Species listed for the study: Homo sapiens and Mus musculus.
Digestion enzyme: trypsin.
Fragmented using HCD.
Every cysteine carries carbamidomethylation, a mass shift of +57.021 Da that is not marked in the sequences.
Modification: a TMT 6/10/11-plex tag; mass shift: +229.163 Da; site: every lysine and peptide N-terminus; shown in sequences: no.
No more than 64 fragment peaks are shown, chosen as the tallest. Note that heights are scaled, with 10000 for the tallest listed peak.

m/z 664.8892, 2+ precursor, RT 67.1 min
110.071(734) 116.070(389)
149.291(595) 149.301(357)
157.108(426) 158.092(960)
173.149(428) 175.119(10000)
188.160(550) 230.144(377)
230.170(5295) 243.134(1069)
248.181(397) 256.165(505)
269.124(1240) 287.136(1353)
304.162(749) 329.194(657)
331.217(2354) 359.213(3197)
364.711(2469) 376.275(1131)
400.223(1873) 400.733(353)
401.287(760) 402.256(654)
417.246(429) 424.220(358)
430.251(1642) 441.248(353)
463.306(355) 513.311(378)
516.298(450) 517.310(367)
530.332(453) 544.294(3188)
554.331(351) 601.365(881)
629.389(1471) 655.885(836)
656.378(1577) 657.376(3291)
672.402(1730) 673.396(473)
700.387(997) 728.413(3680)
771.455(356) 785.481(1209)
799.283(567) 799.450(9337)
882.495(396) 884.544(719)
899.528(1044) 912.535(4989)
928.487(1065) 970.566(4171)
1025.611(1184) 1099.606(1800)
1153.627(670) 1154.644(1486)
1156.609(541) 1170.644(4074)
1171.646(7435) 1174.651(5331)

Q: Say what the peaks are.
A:
- 175.119: y1
- 304.162: y2
- 417.246: y3
- 530.332: y4
- 601.365: y5
- 672.402: y6
- 785.481: y7
- 899.528: y8
- 970.566: y9
- 359.213: b1
- 430.251: b2
- 544.294: b3
- 657.376: b4
- 728.413: b5
- 799.450: b6
- 912.535: b7
- 1025.611: b8
- 1154.644: b9
- 157.108: y1-H2O
- 158.092: y1-NH3
- 287.136: y2-NH3
- 400.223: y3-NH3
- 513.311: y4-NH3
- 882.495: y8-NH3
- 331.217: a1
- 402.256: a2
- 516.298: a3
- 771.455: a6
- 884.544: a7
- 655.885: precursor-H2O 2+
- 656.378: precursor-NH3 2+
- 243.134: internal IE
- 256.165: internal LAA
- 230.170: whole tag

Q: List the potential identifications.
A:
1) EANLAAIIER: firm, 99%

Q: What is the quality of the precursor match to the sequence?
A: The expected m/z is 664.8904, making the error -1.8 ppm.

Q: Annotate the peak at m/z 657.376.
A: That's b4 at m/z 657.376, in other words the first 4 residues (EANL), charge 1+.

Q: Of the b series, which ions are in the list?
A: b1, b2, b3, b4, b5, b6, b7, b8 and b9.